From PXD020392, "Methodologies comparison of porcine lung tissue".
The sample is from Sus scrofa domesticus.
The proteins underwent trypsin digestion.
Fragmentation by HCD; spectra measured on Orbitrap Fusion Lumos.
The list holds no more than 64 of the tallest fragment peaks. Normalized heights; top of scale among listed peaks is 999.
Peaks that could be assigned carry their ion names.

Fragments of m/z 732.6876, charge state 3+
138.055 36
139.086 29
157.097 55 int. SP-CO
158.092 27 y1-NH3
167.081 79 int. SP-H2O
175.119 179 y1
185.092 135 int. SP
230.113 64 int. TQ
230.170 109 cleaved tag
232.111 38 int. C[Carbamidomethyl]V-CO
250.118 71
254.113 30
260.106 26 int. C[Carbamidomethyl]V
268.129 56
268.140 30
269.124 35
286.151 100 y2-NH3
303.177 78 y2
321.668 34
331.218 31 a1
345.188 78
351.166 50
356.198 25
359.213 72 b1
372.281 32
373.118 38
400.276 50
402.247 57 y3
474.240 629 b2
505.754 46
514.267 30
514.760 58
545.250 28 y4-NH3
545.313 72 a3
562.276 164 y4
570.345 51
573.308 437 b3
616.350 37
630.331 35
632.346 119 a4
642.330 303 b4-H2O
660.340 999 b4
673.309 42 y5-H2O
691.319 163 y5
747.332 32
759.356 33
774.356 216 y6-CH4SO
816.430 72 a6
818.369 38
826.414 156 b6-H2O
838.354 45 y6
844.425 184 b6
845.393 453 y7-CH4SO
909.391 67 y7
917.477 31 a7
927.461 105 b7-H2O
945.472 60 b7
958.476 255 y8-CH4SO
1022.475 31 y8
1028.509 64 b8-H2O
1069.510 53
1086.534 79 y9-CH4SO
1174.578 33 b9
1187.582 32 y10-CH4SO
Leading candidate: [TMT6plex]-EDVSPSTTQLAM[Oxidation]EC[Carbamidomethyl]VQR
Chance of being right: 0.99
Error: +0.4 ppm; Share of listed intensity explained: 85%; Bond coverage: 14 of 16; Precursor neutral mass: 2195.041 Da; Residues the ladder does not order: P5-S6, T8-Q9